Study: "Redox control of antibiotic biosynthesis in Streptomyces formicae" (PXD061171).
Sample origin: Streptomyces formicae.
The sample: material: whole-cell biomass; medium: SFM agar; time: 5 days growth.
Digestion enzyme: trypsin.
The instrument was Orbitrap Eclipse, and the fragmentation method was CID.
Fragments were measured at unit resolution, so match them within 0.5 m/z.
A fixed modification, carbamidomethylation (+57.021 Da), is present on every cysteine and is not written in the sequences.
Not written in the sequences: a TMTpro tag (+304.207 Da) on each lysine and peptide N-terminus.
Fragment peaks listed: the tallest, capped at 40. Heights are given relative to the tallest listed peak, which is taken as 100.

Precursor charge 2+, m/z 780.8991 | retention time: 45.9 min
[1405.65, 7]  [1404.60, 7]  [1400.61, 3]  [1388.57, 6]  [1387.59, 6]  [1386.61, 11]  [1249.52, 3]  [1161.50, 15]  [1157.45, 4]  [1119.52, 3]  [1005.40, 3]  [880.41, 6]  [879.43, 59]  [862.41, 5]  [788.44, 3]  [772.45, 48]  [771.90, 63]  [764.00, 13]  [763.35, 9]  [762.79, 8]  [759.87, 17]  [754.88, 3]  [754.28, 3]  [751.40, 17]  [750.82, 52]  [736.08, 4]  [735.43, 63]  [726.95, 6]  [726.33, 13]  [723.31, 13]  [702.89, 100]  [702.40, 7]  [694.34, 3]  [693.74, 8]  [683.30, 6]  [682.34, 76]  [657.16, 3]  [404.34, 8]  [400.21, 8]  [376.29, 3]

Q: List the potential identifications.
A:
- VYDCYRPQR (99%)

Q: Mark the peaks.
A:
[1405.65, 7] [?]  [1404.60, 7] [?]  [1400.61, 3] [?]  [1388.57, 6] [?]  [1387.59, 6] [b8+i]  [1386.61, 11] [b8]  [1249.52, 3] [?]  [1161.50, 15] [b6]  [1157.45, 4] [y8]  [1119.52, 3] [?]  [1005.40, 3] [b5]  [880.41, 6] [y6+i]  [879.43, 59] [y6]  [862.41, 5] [y6-NH3]  [788.44, 3] [?]  [772.45, 48] [?]  [771.90, 63] [prec-H2O²⁺]  [764.00, 13] [?]  [763.35, 9] [?]  [762.79, 8] [?]  [759.87, 17] [?]  [754.88, 3] [?]  [754.28, 3] [?]  [751.40, 17] [?]  [750.82, 52] [?]  [736.08, 4] [?]  [735.43, 63] [?]  [726.95, 6] [?]  [726.33, 13] [?]  [723.31, 13] [?]  [702.89, 100] [?]  [702.40, 7] [y5-NH3]  [694.34, 3] [?]  [693.74, 8] [?]  [683.30, 6] [b3+i]  [682.34, 76] [b3]  [657.16, 3] [?]  [404.34, 8] [b1]  [400.21, 8] [y3]  [376.29, 3] [a1]

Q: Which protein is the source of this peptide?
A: D-alanyl-D-alanine dipeptidase (KY5_1125, A0A291Q3P6), residues 101 to 109 (shared; other genes: 1).

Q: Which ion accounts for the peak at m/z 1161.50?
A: The annotation at m/z 1161.50 is b6, which stands for the first 6 residues (VYDCYR), charge 1+.

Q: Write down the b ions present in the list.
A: b1, b3, b5, b6 and b8.

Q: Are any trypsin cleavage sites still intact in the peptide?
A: The peptide contains none.